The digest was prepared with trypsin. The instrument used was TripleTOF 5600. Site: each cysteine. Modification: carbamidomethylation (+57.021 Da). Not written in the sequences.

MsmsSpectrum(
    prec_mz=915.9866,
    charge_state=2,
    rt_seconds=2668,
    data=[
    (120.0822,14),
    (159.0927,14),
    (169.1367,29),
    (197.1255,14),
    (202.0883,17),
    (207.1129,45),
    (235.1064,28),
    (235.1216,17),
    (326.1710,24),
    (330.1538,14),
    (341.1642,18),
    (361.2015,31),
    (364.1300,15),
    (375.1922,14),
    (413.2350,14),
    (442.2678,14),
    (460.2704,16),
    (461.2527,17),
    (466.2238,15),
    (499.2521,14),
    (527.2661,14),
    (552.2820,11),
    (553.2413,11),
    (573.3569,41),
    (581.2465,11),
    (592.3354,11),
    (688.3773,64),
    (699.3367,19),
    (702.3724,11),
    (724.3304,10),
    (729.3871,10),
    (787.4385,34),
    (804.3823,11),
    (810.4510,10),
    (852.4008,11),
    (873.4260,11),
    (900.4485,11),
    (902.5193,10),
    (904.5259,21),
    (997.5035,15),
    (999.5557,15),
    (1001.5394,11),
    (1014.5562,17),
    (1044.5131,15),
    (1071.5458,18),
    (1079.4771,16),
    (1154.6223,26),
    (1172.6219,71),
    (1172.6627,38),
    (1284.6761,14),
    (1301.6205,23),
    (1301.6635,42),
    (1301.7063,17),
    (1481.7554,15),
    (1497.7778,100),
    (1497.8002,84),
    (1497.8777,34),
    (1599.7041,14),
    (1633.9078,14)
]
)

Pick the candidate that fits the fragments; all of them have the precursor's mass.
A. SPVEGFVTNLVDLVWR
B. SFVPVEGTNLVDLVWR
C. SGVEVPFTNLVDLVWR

It's B: SFVPVEGTNLVDLVWR.

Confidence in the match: firm, 99%
Interpreted peaks: 120.08 = imm. F | 159.09 = imm. W | 197.13 = VP internal | 207.11 = a2 | 235.11 = b2 | 326.17 = PVE internal | 361.20 = y2 | 460.27 = y3 | 573.36 = y4 | 688.38 = y5 | 787.44 = y6 | 1014.56 = y8 | 1154.62 = y10-H2O | 1172.62 = y10 | 1284.68 = y11-NH3 | 1301.66 = y11 | 1497.80 = y13